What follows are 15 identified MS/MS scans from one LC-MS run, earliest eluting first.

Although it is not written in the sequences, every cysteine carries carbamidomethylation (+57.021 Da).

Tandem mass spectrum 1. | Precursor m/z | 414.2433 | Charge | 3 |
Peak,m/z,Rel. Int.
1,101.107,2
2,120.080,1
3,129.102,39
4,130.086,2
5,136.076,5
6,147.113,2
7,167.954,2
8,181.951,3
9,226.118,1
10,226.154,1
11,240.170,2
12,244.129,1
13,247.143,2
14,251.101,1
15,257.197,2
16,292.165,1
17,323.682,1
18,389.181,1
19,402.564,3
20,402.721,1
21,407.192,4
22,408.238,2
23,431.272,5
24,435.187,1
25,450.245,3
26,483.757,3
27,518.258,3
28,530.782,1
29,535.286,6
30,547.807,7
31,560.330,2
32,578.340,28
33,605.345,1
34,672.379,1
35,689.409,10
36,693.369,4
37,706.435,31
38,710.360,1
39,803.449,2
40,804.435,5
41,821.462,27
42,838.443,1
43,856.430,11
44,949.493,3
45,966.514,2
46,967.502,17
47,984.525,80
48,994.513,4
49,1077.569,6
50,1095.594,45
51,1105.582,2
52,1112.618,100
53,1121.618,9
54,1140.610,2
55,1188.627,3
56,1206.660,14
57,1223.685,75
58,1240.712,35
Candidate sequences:
#1 KKYDKFRQK (confidence 99%)
Assignments:
ion	m/z
a_1	101.11
imm(F)	120.08
b_2²⁺	129.10
y_1-NH3	130.09
imm(Y)	136.08
y_1	147.11
b_2-NH3	240.17
DK internal	244.13
b_2	257.20
KY internal	292.17
b_5-NH3²⁺	323.68
y_6-NH3²⁺	402.72
KYD internal	407.19
prec-H2O³⁺	408.24
y_3	431.27
y_7-H2O²⁺	483.76
b_4-NH3	518.26
b_4	535.29
b_8²⁺	547.81
y_4-H2O	560.33
y_4	578.34
y_5-NH3	689.41
y_5	706.44
y_6-H2O	803.45
y_6-NH3	804.44
y_6	821.46
y_7-H2O	966.51
y_7-NH3	967.50
y_7	984.53
y_8-NH3	1095.59
y_8	1112.62
prec	1240.71

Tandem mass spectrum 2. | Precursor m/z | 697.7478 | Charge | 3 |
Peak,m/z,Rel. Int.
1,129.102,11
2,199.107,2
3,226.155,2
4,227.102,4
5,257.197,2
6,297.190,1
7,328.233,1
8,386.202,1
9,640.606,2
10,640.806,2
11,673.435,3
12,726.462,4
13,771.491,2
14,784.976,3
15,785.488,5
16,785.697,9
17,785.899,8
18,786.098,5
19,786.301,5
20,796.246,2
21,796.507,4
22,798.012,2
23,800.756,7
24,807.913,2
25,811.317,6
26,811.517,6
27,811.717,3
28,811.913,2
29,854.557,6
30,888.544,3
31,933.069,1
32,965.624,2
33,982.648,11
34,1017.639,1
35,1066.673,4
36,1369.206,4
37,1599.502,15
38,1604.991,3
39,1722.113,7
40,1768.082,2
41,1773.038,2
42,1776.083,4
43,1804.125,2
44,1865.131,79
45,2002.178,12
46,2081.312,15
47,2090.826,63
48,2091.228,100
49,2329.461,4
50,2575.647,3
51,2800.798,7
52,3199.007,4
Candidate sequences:
#1 PEPAKSAPAPKKGSKKAVTKA (confidence 90%)
Assignments:
ion	m/z
a_2	199.11
b_2	227.10
PAK internal	297.19
KKA internal	328.23
y_16²⁺	784.98
y_19²⁺	933.07
y_10	1017.64
y_18	1768.08
b_18	1773.04
y_19	1865.13
b_20	2002.18
prec	2091.23

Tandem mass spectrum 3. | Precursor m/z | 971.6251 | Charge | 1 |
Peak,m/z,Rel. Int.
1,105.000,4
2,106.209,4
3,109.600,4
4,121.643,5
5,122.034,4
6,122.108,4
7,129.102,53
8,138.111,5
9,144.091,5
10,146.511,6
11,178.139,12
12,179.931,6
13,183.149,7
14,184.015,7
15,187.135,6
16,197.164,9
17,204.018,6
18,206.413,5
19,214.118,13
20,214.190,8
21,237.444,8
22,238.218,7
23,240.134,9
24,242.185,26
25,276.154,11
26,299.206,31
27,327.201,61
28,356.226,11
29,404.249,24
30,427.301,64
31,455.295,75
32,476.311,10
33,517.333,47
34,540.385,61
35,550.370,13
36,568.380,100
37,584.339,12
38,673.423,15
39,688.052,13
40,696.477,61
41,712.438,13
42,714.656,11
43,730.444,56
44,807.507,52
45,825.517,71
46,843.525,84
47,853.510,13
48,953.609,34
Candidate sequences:
#1 KLGGVIKEK (confidence 99%)
Assignments:
ion	m/z
y_1-H2O	129.10
GGV internal	214.12
a_2	214.19
b_2	242.19
y_2	276.15
b_3	299.21
LGGV internal	327.20
b_4	356.23
y_3	404.25
a_5	427.30
b_5	455.30
y_4	517.33
a_6	540.39
b_6-H2O	550.37
b_6	568.38
y_6	673.42
b_7	696.48
y_7-H2O	712.44
y_7	730.44
b_8-H2O	807.51
b_8	825.52
y_8	843.53
prec-H2O	953.61

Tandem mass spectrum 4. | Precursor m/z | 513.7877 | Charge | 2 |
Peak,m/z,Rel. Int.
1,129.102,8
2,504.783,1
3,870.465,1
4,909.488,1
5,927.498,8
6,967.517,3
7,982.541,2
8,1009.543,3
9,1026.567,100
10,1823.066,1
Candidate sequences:
#1 RPRPTEATV (confidence 90%)
Assignments:
ion	m/z
prec-H2O²⁺	504.78
y_8	870.47
b_8	909.49
prec	1026.57

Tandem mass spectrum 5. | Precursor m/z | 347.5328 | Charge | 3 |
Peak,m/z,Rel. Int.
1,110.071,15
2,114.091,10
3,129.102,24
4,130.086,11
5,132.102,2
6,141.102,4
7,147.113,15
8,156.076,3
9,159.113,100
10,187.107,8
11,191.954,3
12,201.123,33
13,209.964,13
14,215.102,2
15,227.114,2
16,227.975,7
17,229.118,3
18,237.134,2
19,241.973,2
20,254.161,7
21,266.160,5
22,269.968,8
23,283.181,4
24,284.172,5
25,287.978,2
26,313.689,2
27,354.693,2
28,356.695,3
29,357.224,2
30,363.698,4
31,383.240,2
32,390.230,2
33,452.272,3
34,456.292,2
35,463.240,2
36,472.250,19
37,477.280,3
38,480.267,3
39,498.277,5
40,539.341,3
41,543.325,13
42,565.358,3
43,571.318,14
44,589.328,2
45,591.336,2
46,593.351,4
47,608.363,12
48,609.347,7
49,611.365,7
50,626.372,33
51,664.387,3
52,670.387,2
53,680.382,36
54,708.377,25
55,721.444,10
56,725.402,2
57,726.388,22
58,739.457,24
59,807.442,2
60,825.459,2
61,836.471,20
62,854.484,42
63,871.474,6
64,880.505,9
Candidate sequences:
#1 SVDLSRVHK (confidence 99%)
Assignments:
ion	m/z
imm(H)	110.07
y_1-H2O	129.10
y_1-NH3	130.09
y_1	147.11
a_2	159.11
b_2	187.11
LS internal	201.12
VD internal	215.10
DL internal	229.12
VH internal	237.13
y_2-H2O	266.16
y_2	284.17
y_5²⁺	313.69
LSR internal	357.22
y_3	383.24
LSRV internal	456.29
DLSR internal	472.25
y_8²⁺	477.28
SRVH internal	480.27
y_4	539.34
y_5-H2O	608.36
y_5-NH3	609.35
y_5	626.37
y_6-H2O	721.44
y_6	739.46
y_7-H2O	836.47
y_7	854.48

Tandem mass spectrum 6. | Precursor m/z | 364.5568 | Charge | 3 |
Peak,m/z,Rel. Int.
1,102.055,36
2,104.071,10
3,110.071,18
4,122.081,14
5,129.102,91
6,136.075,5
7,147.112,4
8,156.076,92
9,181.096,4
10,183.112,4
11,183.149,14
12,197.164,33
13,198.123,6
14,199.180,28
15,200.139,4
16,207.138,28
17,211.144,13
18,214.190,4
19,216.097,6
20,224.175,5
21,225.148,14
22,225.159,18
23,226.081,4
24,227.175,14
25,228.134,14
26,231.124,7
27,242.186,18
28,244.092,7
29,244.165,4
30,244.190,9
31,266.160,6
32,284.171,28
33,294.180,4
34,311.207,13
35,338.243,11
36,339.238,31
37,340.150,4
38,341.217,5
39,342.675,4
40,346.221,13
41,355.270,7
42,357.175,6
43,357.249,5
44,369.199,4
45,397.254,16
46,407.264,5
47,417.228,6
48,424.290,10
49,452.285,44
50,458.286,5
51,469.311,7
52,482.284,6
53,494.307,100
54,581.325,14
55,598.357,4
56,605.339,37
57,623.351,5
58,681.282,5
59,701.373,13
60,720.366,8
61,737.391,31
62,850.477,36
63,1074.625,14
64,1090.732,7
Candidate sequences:
#1 KILNEPLKH (confidence 99%)
Assignments:
ion	m/z
imm(E)	102.06
imm(H)	110.07
y_1	156.08
PL-CO internal	183.15
IL-CO internal	199.18
LN-CO internal	200.14
PL internal	211.14
a_2	214.19
NE-CO internal	216.10
b_2-H2O	224.18
b_2-NH3	225.16
NE-H2O internal	226.08
IL internal	227.18
LN internal	228.13
b_2	242.19
NE internal	244.09
y_2-H2O	266.16
y_2	284.17
b_3-NH3	338.24
PLK internal	339.24
ILN internal	341.22
b_3	355.27
LNE internal	357.18
y_6²⁺	369.20
y_3	397.25
y_7-NH3²⁺	417.23
b_4-NH3	452.29
b_4	469.31
y_8²⁺	482.28
y_4	494.31
b_5-NH3	581.33
b_5	598.36
y_5-H2O	605.34
y_5	623.35
y_6-NH3	720.37
y_6	737.39
y_7	850.48

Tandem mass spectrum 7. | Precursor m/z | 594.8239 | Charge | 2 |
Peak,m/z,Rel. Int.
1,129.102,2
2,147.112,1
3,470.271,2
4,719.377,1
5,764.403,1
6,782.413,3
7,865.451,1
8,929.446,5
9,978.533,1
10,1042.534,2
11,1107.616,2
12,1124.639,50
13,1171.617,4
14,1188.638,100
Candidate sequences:
#1 RLAEPSQM[Oxidation]LK (confidence 90%)
Assignments:
ion	m/z
y_1-H2O	129.10
y_1	147.11
b_4	470.27
y_6	719.38
b_7-H2O	764.40
b_7	782.41
b_8-CH4SO	865.45
b_8	929.45
b_9-CH4SO	978.53
b_9	1042.53
prec	1188.64

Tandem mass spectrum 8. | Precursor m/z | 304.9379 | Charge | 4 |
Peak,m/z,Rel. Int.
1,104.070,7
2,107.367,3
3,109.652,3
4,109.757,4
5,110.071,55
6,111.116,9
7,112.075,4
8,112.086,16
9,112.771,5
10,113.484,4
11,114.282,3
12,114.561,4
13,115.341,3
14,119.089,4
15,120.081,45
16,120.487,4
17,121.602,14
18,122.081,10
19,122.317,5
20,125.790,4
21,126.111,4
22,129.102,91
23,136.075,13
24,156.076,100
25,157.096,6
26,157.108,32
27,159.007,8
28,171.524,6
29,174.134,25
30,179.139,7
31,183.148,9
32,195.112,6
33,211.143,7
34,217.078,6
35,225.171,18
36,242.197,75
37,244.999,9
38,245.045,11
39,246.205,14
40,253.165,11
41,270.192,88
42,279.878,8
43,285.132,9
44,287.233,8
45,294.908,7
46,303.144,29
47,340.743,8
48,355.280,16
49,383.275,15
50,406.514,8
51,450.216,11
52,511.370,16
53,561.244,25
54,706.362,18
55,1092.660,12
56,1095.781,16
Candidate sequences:
#1 RLLKKQFFH (confidence 99%)
Assignments:
ion	m/z
imm(H)	110.07
imm(R-NH3)	112.09
imm(F)	120.08
y_1	156.08
a_2	242.20
b_2-NH3	253.17
b_2	270.19
y_2-H2O	285.13
y_2	303.14
a_3	355.28
b_3	383.28
y_3	450.22
b_4	511.37
y_4-NH3	561.24
y_5	706.36

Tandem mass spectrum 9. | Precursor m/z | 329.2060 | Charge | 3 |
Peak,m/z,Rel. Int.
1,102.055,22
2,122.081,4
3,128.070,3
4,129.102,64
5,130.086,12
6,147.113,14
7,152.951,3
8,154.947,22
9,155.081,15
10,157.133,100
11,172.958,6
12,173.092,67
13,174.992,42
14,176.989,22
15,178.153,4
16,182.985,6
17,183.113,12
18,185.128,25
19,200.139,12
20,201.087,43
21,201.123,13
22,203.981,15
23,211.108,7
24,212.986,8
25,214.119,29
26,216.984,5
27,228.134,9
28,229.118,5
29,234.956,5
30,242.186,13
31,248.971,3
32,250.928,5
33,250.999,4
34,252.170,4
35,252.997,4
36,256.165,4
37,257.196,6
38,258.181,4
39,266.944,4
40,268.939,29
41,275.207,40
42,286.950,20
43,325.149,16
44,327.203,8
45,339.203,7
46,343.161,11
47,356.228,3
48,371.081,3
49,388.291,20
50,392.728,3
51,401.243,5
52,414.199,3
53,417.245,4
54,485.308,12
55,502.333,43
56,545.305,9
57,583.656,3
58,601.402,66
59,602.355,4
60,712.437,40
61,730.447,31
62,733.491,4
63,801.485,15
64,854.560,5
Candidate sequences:
#1 ALAEVNLKK (confidence 99%)
Assignments:
ion	m/z
imm(E)	102.06
y_1-H2O	129.10
y_1-NH3	130.09
y_1	147.11
a_2	157.13
AE-CO internal	173.09
b_2	185.13
NL-CO internal	200.14
AE internal	201.09
EV-CO internal	201.12
EV-H2O internal	211.11
VN internal	214.12
NL internal	228.13
EV internal	229.12
LK internal	242.19
b_3	256.17
y_2-H2O	257.20
y_2-NH3	258.18
y_2	275.21
EVN-H2O internal	325.15
VNL internal	327.20
EVN internal	343.16
NLK internal	356.23
y_3	388.29
y_7-NH3²⁺	392.73
y_7²⁺	401.24
AEVN internal	414.20
y_4-NH3	485.31
y_4	502.33
y_5	601.40
y_6-H2O	712.44
y_6	730.45
y_7	801.49

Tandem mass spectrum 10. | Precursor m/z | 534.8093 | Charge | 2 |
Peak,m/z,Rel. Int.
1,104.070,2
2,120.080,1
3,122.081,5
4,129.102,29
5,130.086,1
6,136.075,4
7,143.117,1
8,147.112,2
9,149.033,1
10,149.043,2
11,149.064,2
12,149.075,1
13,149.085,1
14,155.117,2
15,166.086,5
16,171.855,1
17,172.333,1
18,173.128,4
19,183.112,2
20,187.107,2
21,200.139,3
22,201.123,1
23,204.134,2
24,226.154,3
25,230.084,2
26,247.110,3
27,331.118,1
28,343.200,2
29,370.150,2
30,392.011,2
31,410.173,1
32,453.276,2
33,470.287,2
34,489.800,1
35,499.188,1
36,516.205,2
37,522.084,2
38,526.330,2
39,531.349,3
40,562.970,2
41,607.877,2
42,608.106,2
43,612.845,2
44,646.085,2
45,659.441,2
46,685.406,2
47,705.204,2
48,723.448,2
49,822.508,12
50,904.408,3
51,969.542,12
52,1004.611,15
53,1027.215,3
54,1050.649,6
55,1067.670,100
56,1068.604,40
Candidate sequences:
#1 VM[Oxidation]YKIITGK (confidence 90%)
Assignments:
ion	m/z
y_1-H2O	129.10
y_1-NH3	130.09
imm(Y)	136.08
y_1	147.11
b_2-CH4SO	183.11
y_2-NH3	187.11
y_4-NH3²⁺	201.12
y_2	204.13
b_2	247.11
b_3	410.17
y_5	531.35
y_6	659.44
y_7	822.51
y_8	969.54
prec	1068.60

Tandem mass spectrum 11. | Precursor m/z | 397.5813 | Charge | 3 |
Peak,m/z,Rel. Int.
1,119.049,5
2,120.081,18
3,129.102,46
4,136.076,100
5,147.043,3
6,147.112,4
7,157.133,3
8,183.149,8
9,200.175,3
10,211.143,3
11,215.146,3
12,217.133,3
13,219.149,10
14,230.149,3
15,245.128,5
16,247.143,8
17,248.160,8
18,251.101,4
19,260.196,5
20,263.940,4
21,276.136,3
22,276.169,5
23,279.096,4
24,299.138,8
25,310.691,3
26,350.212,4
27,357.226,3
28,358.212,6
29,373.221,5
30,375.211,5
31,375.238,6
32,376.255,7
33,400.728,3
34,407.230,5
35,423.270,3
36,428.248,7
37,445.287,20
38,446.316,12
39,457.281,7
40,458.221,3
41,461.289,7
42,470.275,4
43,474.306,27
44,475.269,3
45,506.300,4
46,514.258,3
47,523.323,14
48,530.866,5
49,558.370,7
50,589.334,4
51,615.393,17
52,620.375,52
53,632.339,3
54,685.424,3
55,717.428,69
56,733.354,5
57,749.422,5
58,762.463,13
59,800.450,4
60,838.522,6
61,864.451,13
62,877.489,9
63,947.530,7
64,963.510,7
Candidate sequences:
#1 KVFVPPFKTK (confidence 99%)
Assignments:
ion	m/z
imm(F)	120.08
y_1-H2O	129.10
y_1	147.11
a_2	200.18
b_2-NH3	211.14
y_2-H2O	230.15
y_2	248.16
y_5²⁺	310.69
y_6-H2O²⁺	350.21
b_3-H2O	357.23
b_3-NH3	358.21
PFK internal	373.22
b_3	375.24
y_3	376.26
b_4-NH3	457.28
PPFK internal	470.28
b_4	474.31
y_4-NH3	506.30
y_4	523.32
y_5	620.38
y_6	717.43

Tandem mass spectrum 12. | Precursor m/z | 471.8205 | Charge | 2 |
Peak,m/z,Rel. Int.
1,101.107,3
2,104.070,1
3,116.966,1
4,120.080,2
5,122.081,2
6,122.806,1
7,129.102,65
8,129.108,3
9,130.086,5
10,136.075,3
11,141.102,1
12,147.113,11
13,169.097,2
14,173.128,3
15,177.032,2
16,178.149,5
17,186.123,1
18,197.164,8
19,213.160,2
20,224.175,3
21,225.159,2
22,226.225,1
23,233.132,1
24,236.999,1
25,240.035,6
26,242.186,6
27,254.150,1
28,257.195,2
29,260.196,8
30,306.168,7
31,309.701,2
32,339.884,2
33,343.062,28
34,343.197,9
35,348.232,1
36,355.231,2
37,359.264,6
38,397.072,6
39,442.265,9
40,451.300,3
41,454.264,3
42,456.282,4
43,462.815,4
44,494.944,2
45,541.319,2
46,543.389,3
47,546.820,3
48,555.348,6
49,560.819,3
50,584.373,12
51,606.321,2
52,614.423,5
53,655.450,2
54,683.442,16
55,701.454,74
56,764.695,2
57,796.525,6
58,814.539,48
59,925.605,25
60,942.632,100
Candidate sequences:
#1 KLSAAIVLK (confidence 99%)
Assignments:
ion	m/z
a_1	101.11
y_1-H2O	129.10
y_1-NH3	130.09
y_1	147.11
b_2-H2O	224.18
b_2-NH3	225.16
b_2	242.19
y_2	260.20
LSAA internal	343.20
AAIV internal	355.23
y_3	359.26
b_5-NH3	454.26
prec-H2O²⁺	462.82
y_5	543.39
b_6	584.37
y_6	614.42
a_7	655.45
b_7	683.44
y_7	701.45
b_8	796.53
y_8	814.54
prec	942.63

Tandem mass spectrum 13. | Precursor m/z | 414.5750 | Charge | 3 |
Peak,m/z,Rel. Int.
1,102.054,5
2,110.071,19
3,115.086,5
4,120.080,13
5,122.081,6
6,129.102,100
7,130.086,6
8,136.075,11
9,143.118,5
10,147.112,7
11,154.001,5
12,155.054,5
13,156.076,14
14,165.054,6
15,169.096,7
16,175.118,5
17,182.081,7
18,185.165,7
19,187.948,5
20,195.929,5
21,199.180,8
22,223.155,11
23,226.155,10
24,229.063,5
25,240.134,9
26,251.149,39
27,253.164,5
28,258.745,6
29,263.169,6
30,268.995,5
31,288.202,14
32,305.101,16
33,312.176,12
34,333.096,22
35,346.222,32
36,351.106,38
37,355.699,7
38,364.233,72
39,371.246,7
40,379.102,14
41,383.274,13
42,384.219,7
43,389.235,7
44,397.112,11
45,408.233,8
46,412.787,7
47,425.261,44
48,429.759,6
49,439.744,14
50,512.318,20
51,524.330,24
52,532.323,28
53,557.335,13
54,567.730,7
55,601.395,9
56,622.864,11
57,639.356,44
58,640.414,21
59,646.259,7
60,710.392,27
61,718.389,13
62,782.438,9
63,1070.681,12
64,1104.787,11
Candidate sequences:
#1 HLLPAADVLRH (confidence 99%)
Assignments:
ion	m/z
imm(H)	110.07
y_1	156.08
PA internal	169.10
a_2	223.16
PAA internal	240.13
b_2	251.15
y_2	312.18
b_3-H2O	346.22
y_6²⁺	355.70
b_3	364.23
y_3-NH3	408.23
y_3	425.26
y_8²⁺	439.74
y_4	524.33
b_5	532.32
y_5	639.36
y_6	710.39
b_7	718.39

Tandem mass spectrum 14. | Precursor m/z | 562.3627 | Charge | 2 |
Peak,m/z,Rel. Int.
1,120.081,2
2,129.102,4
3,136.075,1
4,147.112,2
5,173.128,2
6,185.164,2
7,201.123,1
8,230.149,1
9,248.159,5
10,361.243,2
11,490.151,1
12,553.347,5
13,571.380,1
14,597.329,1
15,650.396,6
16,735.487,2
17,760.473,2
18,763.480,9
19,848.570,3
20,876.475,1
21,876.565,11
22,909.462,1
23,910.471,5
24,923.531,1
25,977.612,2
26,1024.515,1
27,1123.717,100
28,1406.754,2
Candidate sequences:
#1 VRVPTIPITK (confidence 85%)
#2 VRVPTPIITK (confidence 5%)
Assignments for the leading candidate:
ion	m/z
y_1-H2O	129.10
y_1	147.11
y_2-H2O	230.15
y_2	248.16
y_3	361.24
b_5	553.35
y_5	571.38
a_7	735.49
b_7	763.48
a_8	848.57
b_8	876.57
b_9	977.61
prec	1123.72

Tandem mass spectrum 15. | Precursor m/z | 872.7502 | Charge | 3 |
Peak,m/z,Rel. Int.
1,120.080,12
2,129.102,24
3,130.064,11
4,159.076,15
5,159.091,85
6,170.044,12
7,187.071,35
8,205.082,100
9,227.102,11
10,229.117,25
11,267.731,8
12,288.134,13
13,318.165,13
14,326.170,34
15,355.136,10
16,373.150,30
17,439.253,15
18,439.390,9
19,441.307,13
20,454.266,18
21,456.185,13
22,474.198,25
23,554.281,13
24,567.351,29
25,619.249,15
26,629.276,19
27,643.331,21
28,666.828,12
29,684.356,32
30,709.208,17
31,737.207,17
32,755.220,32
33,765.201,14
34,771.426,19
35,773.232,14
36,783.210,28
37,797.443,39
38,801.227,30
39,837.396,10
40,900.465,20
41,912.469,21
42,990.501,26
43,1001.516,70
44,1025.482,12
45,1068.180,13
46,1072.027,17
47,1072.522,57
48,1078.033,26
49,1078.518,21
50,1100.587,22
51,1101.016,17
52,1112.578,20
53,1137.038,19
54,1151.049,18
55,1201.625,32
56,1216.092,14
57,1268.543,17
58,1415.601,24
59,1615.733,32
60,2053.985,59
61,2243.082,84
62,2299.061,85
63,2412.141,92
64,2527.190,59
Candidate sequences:
#1 GEWTYDDATKTFTVTEKPEVIDA (confidence 99%)
Assignments:
ion	m/z
imm(F)	120.08
a_2	159.08
imm(W)	159.09
b_2	187.07
y_2	205.08
PE internal	227.10
EV internal	229.12
WT internal	288.13
y_3	318.17
PEV internal	326.17
b_3-H2O	355.14
b_3	373.15
PEVI internal	439.25
KPEV internal	454.27
b_4-H2O	456.19
b_4	474.20
PEVID internal	554.28
b_5-H2O	619.25
y_6	643.33
y_7	771.43
y_8	900.47
y_18²⁺	990.50
y_9	1001.52
y_19²⁺	1072.03
y_10	1100.59
y_11	1201.63
b_11	1268.54
b_12	1415.60
b_14	1615.73
b_20	2299.06
b_21	2412.14
b_22	2527.19

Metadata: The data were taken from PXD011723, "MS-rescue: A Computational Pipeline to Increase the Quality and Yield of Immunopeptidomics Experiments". Species: Homo sapiens. These are peptides measured without any protease digest. Spectrometer: Orbitrap Fusion Lumos.